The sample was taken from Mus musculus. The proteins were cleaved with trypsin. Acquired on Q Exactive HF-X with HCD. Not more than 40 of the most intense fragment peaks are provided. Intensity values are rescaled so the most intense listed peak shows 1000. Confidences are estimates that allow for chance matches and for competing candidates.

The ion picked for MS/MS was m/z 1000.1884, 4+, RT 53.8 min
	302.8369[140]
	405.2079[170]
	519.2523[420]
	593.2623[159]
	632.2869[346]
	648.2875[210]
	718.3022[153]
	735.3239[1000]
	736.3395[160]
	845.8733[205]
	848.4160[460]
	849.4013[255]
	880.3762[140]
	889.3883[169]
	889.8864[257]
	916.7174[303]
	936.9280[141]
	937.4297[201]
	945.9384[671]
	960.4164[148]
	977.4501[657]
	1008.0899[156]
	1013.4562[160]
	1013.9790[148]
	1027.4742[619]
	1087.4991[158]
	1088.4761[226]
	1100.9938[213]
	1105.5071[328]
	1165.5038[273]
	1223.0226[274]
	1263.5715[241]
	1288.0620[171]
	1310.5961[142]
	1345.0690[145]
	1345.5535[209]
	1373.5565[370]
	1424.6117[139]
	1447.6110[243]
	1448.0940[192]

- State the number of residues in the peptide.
  35 residues.

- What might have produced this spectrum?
  HLNSTQSHRSDPNSESLYFEDEDGFQELSENGNSK
Certainty: 0.99
Alternatives: none close

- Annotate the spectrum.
  - 405.21: y4
- 519.25: y5
- 593.26: b16^3
- 632.29: b11^2
- 648.29: y6
- 718.30: y7-17
- 735.32: y7
- 845.87: b15^2
- 848.42: y8
- 880.38: b16-18^2
- 889.39: b16^2
- 889.89: b16^2 13C
- 936.93: b17-18^2
- 937.43: b17-17^2
- 945.94: b17^2
- 960.42: y9-17
- 977.45: y9
- 1027.47: b18^2
- 1087.50: y10-18
- 1088.48: b28^3
- 1100.99: b19^2
- 1105.51: y10
- 1165.50: b20^2
- 1223.02: b21^2
- 1263.57: b11
- 1345.07: b23^2
- 1373.56: b24^2
- 1424.61: y13

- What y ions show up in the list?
  y4, y5, y6, y7, y8, y9, y10 and y13.

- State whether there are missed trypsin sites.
  The peptide has 1, after R9.

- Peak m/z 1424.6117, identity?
  The signal at m/z 1424.6117 is annotated y13: the last 13 residues (DGFQELSENGNSK), charge 1+.

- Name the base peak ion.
  m/z 735.3239 is labelled y7, which refers to the last 7 residues (SENGNSK), charge 1+.